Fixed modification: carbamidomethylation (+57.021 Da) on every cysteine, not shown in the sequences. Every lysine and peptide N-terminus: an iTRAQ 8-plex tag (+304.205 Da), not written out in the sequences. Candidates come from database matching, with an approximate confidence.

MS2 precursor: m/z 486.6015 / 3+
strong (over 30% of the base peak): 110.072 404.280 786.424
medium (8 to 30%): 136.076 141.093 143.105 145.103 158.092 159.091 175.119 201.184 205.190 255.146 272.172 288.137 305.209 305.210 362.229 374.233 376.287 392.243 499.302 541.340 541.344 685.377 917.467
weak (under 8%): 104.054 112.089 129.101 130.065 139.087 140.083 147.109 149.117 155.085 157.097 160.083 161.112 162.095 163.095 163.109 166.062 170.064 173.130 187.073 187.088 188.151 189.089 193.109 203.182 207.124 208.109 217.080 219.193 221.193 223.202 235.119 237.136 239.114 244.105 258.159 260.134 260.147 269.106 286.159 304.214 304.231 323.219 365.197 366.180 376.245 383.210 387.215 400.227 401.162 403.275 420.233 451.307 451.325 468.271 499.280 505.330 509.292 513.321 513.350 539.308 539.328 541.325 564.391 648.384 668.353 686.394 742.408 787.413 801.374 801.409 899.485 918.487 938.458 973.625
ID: VHMTWVQPR, firm, 99%
Calculated mass: 1456.7916 Da
Precursor error: -6.1 ppm
Matched intensity: 50%
Taxon: Felis catus
Neutral mass: 1456.783 Da
Order taken from the database: none
Peaks accounted for: Imm-M at 104.054 | Imm-H at 110.072 | y1-NH3 at 158.092 | Imm-W at 159.091 | y1 at 175.119 | y2-NH3 at 255.146 | internal HM at 269.106 | y2 at 272.172 | cleaved tag at 305.210 | a1 at 376.287 | b4^2+ at 387.215 | y3 at 400.227 | b1 at 404.280 | y4 at 499.302 | a2 at 513.350 | b2 at 541.340 | y5-NH3 at 668.353 | y5 at 685.377 | y6 at 786.424 | y7 at 917.467

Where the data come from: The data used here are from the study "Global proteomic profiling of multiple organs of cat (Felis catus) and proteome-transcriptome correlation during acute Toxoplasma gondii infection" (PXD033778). The sample was taken from Felis catus. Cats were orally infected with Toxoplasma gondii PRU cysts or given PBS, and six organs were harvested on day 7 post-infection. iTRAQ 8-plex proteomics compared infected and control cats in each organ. Protease used: trypsin. Source instrument: TripleTOF 5600.